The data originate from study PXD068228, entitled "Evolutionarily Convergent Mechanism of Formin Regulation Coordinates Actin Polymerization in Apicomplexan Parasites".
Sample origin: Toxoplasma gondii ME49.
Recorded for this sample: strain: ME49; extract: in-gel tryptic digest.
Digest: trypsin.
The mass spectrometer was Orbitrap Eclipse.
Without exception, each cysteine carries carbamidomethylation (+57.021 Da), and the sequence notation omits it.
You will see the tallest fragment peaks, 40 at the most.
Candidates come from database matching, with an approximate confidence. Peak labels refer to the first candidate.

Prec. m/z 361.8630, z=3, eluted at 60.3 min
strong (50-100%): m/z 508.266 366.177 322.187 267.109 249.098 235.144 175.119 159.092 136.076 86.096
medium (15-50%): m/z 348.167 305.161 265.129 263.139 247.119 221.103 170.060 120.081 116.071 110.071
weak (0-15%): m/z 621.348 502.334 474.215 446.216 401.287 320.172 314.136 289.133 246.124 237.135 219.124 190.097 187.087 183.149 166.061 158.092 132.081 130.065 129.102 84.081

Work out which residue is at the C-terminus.
R, arginine.

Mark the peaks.
m/z 86.096: Imm-L/I
m/z 110.071: Imm-H
m/z 120.081: Imm-F
m/z 158.092: y1-NH3
m/z 159.092: Imm-W
m/z 175.119: y1
m/z 237.135: internal HV
m/z 246.124: y3-NH3(2+)
m/z 249.098: b2-H2O
m/z 267.109: b2
m/z 305.161: y2-NH3
m/z 322.187: y2
m/z 348.167: b3-H2O
m/z 366.177: b3
m/z 508.266: y3
m/z 621.348: y4

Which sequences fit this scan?
EHVPLWFR, very high, 99%

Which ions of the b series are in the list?
b2 and b3.

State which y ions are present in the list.
y1, y2, y3 and y4.

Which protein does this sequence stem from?
Cytochrome c oxidase subunit, putative (TGME49_209260, A0A125YN86), residues 207 to 214.

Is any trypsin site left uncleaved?
No, none.